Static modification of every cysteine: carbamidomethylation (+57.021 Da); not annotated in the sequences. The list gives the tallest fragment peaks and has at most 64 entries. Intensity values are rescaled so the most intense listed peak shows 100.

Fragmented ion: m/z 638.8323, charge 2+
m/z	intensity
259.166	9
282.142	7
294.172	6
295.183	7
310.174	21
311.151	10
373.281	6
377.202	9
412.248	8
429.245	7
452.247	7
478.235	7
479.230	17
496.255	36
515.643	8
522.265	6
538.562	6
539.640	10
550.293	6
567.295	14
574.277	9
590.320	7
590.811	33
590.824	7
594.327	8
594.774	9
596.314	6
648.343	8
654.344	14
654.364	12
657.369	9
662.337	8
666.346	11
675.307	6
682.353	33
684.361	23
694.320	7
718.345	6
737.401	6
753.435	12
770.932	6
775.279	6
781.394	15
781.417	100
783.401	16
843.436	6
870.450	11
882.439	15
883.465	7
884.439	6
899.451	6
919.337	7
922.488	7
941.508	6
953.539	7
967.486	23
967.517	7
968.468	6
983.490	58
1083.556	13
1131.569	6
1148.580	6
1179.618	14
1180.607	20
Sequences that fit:
#1 PPVTTWVWYK, 99%
Formula: C65H89N13O14
Monoisotopic mass: 1275.6652 Da
Intensity explained: 40%
Bonds covered: 7 of 9
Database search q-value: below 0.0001
Neutral mass: 1275.650 Da
Peptide ends: one end was not made by the enzyme
Stretches of unproven order: P2-V3, Y9-K10
Labelled peaks:
310.174 → y2
479.230 → y3-17
496.255 → y3
590.320 → y9^2+
590.824 → y9^2+ isotope
682.353 → b6
781.394 → y5
781.417 → b7
882.439 → y6
967.517 → b8
983.490 → y7
1179.618 → y9

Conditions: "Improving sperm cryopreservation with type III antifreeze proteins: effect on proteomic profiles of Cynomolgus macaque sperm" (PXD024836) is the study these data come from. The sample: organism: Macaca fascicularis; material: sperm. Digestion protease: trypsin. Instrument for these spectra: timsTOF Pro.